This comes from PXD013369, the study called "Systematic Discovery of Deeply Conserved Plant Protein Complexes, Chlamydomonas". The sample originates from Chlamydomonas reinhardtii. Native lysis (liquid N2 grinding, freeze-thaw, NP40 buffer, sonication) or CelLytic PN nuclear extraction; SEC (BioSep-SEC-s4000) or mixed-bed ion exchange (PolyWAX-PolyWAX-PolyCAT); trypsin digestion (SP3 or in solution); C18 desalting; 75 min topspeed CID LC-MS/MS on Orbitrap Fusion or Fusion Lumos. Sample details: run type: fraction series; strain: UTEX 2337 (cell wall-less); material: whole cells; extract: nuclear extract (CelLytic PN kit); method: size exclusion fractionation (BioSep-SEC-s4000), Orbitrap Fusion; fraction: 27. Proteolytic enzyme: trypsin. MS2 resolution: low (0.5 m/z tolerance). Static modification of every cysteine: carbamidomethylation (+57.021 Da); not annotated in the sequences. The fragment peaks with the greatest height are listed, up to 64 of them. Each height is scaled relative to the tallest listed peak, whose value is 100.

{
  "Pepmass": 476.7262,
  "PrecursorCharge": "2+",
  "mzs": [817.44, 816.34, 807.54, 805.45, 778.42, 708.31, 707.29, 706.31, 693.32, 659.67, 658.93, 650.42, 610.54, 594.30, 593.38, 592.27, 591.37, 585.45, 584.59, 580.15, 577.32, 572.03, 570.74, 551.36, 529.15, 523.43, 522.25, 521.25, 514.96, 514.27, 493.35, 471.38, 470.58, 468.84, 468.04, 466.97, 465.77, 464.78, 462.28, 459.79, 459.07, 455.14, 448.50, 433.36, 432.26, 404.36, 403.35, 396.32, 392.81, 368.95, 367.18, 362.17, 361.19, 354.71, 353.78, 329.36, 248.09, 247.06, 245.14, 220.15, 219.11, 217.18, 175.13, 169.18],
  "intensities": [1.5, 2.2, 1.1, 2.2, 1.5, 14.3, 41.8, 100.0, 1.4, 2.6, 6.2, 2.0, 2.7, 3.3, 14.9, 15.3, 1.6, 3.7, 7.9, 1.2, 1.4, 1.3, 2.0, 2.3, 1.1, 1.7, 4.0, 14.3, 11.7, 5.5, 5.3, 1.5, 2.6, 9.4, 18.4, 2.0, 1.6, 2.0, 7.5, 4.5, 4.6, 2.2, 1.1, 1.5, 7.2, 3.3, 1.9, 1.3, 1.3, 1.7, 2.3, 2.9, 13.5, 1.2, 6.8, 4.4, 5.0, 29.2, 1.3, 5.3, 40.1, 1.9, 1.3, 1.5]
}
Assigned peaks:
521.25,y3 +CWR
706.31,y5 +NA
353.78,y5^2
805.45,y6 +V
247.06,b2 +FV
432.26,b4 +NA
219.11,a2
361.19,y2 or b3
592.27,y4 or b5
468.04,precursor-H2O^2
433.36,b4 13C
522.25,y3 13C
707.29,y5 13C
Sequence: FVNACWR
Estimated confidence: 99%
Also possible: n/a
Modifications: only the fixed ones | Molecular formula: C43H61N13O10S | Backbone bonds with an ion: 3 of 6 | From protein: Bifunctional lysine-specific demethylase and histidyl-hydroxylase (CHLRE_07g356600v5, A0A2K3DLP9) | Position in protein: 192-198 | Species: Chlamydomonas reinhardtii